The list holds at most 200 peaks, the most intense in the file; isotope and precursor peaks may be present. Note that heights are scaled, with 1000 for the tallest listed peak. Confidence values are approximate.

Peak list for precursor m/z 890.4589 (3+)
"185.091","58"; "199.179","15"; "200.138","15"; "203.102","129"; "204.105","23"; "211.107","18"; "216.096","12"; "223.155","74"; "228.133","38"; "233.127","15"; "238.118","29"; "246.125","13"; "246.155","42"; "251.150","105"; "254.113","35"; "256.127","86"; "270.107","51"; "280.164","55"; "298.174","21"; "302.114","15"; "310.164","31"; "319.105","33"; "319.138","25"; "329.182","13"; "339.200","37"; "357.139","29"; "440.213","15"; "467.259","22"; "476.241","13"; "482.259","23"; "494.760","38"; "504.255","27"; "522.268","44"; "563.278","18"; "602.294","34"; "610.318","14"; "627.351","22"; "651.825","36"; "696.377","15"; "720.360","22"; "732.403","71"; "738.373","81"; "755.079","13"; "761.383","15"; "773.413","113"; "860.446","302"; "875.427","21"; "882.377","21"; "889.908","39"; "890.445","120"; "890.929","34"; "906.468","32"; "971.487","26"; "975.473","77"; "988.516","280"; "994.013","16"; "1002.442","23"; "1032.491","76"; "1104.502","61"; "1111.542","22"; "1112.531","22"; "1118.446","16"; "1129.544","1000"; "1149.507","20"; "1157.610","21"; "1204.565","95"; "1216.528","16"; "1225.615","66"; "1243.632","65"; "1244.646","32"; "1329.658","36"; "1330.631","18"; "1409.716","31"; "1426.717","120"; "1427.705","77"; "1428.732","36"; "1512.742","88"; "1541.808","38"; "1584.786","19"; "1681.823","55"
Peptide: HIPSSPLQQPASPSLPGDSPLSTEAR - confident, 99%
Modifications: none | Formula: C115H185N33O40 | Precursor error: +3.4 ppm | Share of listed intensity explained: 69% | Bonds covered: 16 of 25 | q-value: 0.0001 | Protein match: Supervillin (Svil, A0A8I6GFU3) | Residues: 316-341 | Protein's organism: Rattus norvegicus | Residues whose order the peaks leave open: H1-I2, P3-S5, A11-S12, S14-L15, D18-S19, P20-L21, T23-E24, A25-R26
Interpreted peaks: int(PS) = 185.091; a2 = 223.155; int(PAS-H2O) = 238.118; y2 = 246.155; b2 = 251.150; int(PAS) = 256.127; int(PGD) = 270.107; int(IPS-H2O) = 280.164; int(IPS) = 298.174; b6^2 = 310.164; int(PLQ) = 339.200; int(PGDS) = 357.139; int(PASPS) = 440.213; int(PLQQ) = 467.259; y4 = 476.241; int(PSSPL) = 482.259; b9^2 = 494.760; b5-H2O = 504.255; b5 = 522.268; y5 = 563.278; int(PSSPLQ) = 610.318; b7 = 732.403; y7 = 773.413; b8 = 860.446; b9-NH3 = 971.487; y9 = 975.473; b9 = 988.516; y10 = 1032.491; y11-H2O = 1111.542; y11-NH3 = 1112.531; y11 = 1129.544; b12-H2O = 1225.615; b12 = 1243.632; b12 M+1 = 1244.646; y13 = 1329.658; b14-H2O = 1409.716; y14 = 1426.717; y16 = 1584.786; y17 = 1681.823

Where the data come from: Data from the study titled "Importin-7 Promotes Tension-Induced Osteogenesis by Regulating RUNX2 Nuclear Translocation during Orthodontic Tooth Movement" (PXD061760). The specimen is from Rattus norvegicus. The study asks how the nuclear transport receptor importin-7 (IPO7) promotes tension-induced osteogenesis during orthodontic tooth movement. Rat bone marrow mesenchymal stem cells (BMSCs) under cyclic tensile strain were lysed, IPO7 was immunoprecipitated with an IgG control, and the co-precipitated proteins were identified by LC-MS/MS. Recorded for this sample: material: bone marrow mesenchymal stem cells (lysate); pull-down: IgG control; extract: immunoprecipitate. The peptides come from proteins digested with trypsin. Tandem mass spectra were obtained on Q Exactive. Multiply charged fragments may be listed at their singly charged m/z, since the data were charge-deconvoluted.